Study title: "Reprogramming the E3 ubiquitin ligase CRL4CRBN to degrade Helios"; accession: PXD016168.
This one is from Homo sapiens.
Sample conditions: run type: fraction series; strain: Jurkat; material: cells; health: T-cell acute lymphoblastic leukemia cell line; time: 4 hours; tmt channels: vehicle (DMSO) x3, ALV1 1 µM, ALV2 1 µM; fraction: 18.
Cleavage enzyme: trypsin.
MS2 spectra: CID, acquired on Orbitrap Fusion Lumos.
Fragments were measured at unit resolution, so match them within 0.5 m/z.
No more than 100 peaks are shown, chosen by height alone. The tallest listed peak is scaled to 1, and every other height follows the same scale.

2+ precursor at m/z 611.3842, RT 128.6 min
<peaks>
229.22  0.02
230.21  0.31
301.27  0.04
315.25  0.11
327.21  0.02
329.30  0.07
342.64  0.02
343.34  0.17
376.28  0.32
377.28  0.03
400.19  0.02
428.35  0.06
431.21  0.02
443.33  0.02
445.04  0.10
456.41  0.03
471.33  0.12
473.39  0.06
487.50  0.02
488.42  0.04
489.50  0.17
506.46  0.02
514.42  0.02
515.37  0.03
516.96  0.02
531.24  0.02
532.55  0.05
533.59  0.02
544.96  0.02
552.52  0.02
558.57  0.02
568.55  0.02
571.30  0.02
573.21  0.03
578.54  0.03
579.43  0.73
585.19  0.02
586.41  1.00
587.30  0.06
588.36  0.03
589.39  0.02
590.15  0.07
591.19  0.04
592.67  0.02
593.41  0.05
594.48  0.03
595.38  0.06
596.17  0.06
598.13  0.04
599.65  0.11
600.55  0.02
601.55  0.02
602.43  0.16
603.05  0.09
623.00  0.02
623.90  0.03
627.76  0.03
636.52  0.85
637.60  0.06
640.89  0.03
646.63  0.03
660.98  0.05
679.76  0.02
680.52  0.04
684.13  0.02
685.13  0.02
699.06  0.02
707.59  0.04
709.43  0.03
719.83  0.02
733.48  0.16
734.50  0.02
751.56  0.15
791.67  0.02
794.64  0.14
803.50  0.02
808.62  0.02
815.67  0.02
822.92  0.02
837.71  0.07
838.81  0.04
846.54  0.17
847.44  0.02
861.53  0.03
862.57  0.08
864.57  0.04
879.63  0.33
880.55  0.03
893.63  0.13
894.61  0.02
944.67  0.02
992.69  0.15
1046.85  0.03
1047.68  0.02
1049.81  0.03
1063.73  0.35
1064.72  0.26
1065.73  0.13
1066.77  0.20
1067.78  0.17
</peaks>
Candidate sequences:
* [TMT6plex]-AIGDFLK[TMT6plex], probability 95%
Molecular formula: C52[13C]8H98N10[15N]2O14 | Monoisotopic mass: 1220.7535 Da | Error: +0.3 ppm | Explained intensity: 37% | Backbone bonds with an ion: 6 of 6 | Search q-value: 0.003
Ion assignments:
m/z 301.27: b1
m/z 376.28: y1
m/z 377.28: y1 iso1
m/z 471.33: b3
m/z 489.50: y2
m/z 586.41: b4
m/z 587.30: b4 iso1
m/z 602.43: precursor-H2O²⁺
m/z 636.52: y3
m/z 637.60: y3 iso1
m/z 733.48: b5
m/z 751.56: y4
m/z 808.62: y5
m/z 846.54: b6
m/z 847.44: b6 iso1